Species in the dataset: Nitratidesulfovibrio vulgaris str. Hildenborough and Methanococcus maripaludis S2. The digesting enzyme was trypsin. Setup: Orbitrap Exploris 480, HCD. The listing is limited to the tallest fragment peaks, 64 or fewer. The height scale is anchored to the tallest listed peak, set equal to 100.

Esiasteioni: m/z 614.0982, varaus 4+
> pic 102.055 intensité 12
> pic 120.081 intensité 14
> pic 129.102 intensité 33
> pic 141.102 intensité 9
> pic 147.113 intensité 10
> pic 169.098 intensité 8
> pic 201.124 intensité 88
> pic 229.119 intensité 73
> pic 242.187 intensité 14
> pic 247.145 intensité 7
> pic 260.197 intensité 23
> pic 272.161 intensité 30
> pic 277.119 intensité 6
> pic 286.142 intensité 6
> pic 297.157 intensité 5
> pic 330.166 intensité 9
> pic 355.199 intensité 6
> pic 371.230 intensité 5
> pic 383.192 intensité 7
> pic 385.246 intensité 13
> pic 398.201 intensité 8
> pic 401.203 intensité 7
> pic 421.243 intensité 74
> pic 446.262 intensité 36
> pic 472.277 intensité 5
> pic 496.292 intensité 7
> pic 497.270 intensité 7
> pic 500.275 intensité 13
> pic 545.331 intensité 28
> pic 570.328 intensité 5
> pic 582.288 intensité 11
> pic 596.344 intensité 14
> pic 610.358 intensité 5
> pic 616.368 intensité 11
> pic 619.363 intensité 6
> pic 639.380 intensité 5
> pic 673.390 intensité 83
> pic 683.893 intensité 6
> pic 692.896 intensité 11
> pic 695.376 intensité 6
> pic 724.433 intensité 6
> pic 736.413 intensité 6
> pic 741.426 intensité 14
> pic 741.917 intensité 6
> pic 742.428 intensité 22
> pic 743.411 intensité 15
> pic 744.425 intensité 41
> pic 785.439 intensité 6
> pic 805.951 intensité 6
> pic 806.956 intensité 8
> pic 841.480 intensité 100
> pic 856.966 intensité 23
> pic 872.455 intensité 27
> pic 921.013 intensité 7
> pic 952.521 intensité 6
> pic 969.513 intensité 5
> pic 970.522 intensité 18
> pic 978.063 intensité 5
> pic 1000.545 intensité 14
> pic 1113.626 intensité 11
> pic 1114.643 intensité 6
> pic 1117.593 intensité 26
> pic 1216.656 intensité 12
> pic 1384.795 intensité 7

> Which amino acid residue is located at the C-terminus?
Lysine, symbol K.

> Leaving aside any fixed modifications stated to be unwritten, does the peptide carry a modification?
No, none to report.

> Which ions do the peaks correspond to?
147.113 [y(1) +K], 260.197 [y(2) +I], 446.262 [y(4) +GE], 545.331 [y(5) +V], 616.368 [y(6) +A], 673.390 [y(7) +G], 744.425 [y(8) +A], 841.480 [y(9) +P], 421.243 [y(9)²⁺], 970.522 [y(10) +E], 1117.593 [y(11) +F], 1216.656 [y(12) +V], 856.966 [y(17)²⁺], 921.013 [y(18)²⁺ +K], 785.439 [y(23)³⁺], 229.119 [b(2) +VE], 330.166 [b(3) +T], 500.275 [b(5) +GI], 371.230 [b(7)²⁺ +IK], 619.363 [b(12)²⁺], 742.428 [b(14)²⁺ +VF], 806.956 [b(15)²⁺ +E], 129.102 [y(1)-H2O], 242.187 [y(2)-H2O], 952.521 [y(10)-H2O], 724.433 [b(7)-NH3], 497.270 [b(10)-NH3²⁺], 610.358 [b(12)-H2O²⁺], 201.124 [a(2)], 472.277 [a(5)], 141.102 [int(PA-CO)], 169.098 [int(PA)], 247.145 [int(VF)], 272.161 [int(TGI)], 277.119 [int(FE)], 286.142 [int(VGE)], 297.157 [int(PAGA)], 385.246 [int(TGII)], 398.201 [int(KPGD)], 401.203 [int(ETGI)], 596.344 [int(PGDKVV)], 102.055 [imm(E)], 120.081 [imm(F)]

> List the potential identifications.
VETGIIKPGDKVVFEPAGAVGEIK
Estimated probability: 0.99
Not ruled out: none in contention